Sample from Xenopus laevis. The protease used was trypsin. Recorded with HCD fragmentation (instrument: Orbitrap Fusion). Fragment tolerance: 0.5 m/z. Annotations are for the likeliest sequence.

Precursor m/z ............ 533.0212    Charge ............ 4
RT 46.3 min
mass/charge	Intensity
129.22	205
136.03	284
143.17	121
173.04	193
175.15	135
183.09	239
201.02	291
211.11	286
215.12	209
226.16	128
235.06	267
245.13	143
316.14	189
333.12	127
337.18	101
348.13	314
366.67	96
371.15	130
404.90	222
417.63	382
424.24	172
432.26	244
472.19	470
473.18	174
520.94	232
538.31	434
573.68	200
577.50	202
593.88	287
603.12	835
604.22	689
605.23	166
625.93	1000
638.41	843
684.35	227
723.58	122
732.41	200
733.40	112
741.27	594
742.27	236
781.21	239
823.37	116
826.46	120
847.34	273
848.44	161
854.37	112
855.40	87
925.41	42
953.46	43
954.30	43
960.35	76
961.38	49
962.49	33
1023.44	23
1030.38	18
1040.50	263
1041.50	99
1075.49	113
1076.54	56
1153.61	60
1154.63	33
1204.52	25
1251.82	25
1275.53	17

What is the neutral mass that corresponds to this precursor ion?
First m/z − 1.00728, then × 4: 2128.056 Da.

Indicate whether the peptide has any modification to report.
No, none to report.

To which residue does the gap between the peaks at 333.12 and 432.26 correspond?
The interval measures 99.14 and matches valine (V), residue mass 99.07.

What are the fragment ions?
175.15 [y1 +R]; 333.12 [y3 +SA]; 432.26 [y4 +V]; 604.22 [y6 +GD]; 732.41 [y7 +K]; 366.67 [y7(2+)]; 847.34 [y8 +D]; 424.24 [y8(2+)]; 960.35 [y9 +I]; 1075.49 [y10 +D]; 538.31 [y10(2+)]; 1204.52 [y11 +E]; 603.12 [y11(2+)]; 1275.53 [y12 +A]; 638.41 [y12(2+)]; 723.58 [y14(2+) +GL]; 781.21 [y15(2+) +D]; 520.94 [y15(3+)]; 472.19 [b4]; 684.35 [b6 +PD]; 741.27 [b7 +G]; 371.15 [b7(2+)]; 854.37 [b8 +L]; 925.41 [b9 +A]; 316.14 [y3-NH3]; 211.11 [b2-NH3]; 473.18 [b4 isotope]; 605.23 [y6 isotope]; 733.40 [y7 isotope]; 742.27 [b7 isotope]; 848.44 [y8 isotope]; 961.38 [y9 isotope]; 1076.54 [y10 isotope]

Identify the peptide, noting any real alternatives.
ARPFPDGLAEDIDKGDVSAR
Certainty: 0.99